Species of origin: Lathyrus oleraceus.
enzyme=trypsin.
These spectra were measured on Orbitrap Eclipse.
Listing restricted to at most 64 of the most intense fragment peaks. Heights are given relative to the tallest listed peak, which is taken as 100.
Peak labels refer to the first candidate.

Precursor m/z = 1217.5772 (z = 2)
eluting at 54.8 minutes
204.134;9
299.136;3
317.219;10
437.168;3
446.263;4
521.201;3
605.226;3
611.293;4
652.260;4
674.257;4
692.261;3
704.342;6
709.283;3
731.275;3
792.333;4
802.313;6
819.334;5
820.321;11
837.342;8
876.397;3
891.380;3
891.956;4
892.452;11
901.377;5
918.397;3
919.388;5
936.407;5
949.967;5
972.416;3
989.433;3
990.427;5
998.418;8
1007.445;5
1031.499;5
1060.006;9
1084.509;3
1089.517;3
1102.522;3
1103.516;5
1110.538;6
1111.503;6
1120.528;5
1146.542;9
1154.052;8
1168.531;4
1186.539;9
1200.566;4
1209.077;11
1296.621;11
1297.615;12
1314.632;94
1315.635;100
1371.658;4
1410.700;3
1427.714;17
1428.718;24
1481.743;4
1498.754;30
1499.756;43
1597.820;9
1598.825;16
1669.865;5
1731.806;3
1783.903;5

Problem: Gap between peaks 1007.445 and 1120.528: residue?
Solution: Subtraction gives 113.083, which matches the residue mass of leucine or isoleucine (L/I) (113.084).

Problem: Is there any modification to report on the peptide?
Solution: None to report.

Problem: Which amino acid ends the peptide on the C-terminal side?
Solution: That is lysine (K).

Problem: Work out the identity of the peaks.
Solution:
| m/z | ion |
|---|---|
| 204.13 | y2+ |
| 317.22 | y3+ |
| 446.26 | y4+ |
| 704.34 | y6+ |
| 876.40 | y8+ |
| 1089.52 | y10+ |
| 1146.54 | y11+ |
| 1314.63 | y13+ |
| 1427.71 | y14+ |
| 1498.75 | y15+ |
| 1597.82 | y16+ |
| 891.96 | y18++ |
| 652.26 | b7+ |
| 837.34 | b9+ |
| 936.41 | b10+ |
| 1007.45 | b11+ |
| 1120.53 | b12+ |
| 1296.62 | y13-H2O+ |
| 1297.62 | y13-NH3+ |
| 1410.70 | y14-NH3+ |
| 299.14 | b4-H2O+ |
| 819.33 | b9-H2O+ |
| 820.32 | b9-NH3+ |
| 918.40 | b10-H2O+ |
| 919.39 | b10-NH3+ |
| 989.43 | b11-H2O+ |
| 990.43 | b11-NH3+ |
| 1102.52 | b12-H2O+ |
| 1200.57 | b13-NH3+ |
| 1209.08 | parent-NH3++ |
| 437.17 | internal-TGYD |
| 1103.52 | b12-H2O+ isotope |
| 1315.64 | y13+ isotope |
| 1428.72 | y14+ isotope |
| 1499.76 | y15+ isotope |
| 1598.83 | y16+ isotope |

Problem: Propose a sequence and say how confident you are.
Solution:
#1 GASTGYDNAVALPAGGRGDEEELGK - 0.99